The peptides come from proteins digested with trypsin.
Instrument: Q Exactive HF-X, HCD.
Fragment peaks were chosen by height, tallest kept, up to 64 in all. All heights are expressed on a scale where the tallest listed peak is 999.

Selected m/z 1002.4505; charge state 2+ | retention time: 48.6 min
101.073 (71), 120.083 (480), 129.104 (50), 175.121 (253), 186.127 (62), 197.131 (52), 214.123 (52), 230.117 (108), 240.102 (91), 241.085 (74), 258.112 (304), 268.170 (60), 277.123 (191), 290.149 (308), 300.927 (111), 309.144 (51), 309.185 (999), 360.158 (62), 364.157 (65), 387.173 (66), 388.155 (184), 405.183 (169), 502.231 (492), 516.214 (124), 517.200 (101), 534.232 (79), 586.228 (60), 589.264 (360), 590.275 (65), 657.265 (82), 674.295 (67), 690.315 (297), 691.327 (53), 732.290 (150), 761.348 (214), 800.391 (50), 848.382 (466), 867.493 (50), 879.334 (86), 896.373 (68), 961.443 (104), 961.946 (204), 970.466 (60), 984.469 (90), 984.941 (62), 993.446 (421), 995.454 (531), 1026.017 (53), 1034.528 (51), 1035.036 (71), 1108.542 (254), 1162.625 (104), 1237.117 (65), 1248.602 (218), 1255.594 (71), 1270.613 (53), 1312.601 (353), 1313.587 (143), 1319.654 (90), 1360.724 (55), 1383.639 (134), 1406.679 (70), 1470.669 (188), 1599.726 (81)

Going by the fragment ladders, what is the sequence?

The 2+ precursor ion, m/z 1002.4505, has neutral mass 2002.886 Da.

y ladder (C-terminus first), start = water + proton (19.018):
y1 175.121: +156.103 = R
y2 290.149: +115.028 = D
y4 502.231: +212.082 = a gap, perhaps D + P
y5 589.264: +87.033 = S
y6 690.315: +101.051 = T
y7 761.348: +71.033 = A
y8 848.382: +87.034 = S
y9 995.454: +147.072 = F
y10 1108.542: +113.088 = L/I
y12 1312.601: +204.059 = a gap, perhaps C + T, or G + M(+15.99)
y13 1383.639: +71.038 = A
y14 1470.669: +87.030 = S
From the last y ion to the intact peptide (MH+): 533.22 = a stretch that the mass alone does not identify

b ladder from the N-terminus, baseline proton = 1.007:
b2 258.112: +257.105 = a gap, perhaps A + W, or E + Q
b3 405.183: +147.071 = F

Across the two ladders, b 405.183 to the complement of y 1470.669: 129.05 = E

That gives <257.105>FESA<204.059>LFSATS<212.082>DR; these steps do not settle the rest. L is written for L/I.

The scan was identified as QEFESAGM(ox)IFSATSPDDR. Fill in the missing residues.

- QE: calculated 257.101, observed 257.105
- GM(ox): calculated 204.057, observed 204.059
- PD: calculated 212.080, observed 212.082
Total: 2002.858 Da calculated, 2002.886 Da from the precursor.

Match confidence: 99%
Fragment matches:
y1+: 175.121
y2+: 290.149
y4+: 502.231
y5+: 589.264
y6+: 690.315
y7+: 761.348
y8+: 848.382
y9+: 995.454
y10+: 1108.542
y12+: 1312.601
y13+: 1383.639
y14+: 1470.669
b2+: 258.112
b3+: 405.183
b15+: 1599.726
y12-CH4SO+: 1248.602
y14-CH4SO+: 1406.679
b2-H2O+: 240.102
b2-NH3+: 241.085
b3-H2O+: 387.173
b3-NH3+: 388.155
b4-H2O+: 516.214
b4-NH3+: 517.200
b7-NH3+: 732.290
b8-NH3+: 879.334
a1+: 101.073
a2+: 230.117
p-H2O++: 993.446
internal EF: 277.123
internal FES: 364.157
imm(F): 120.083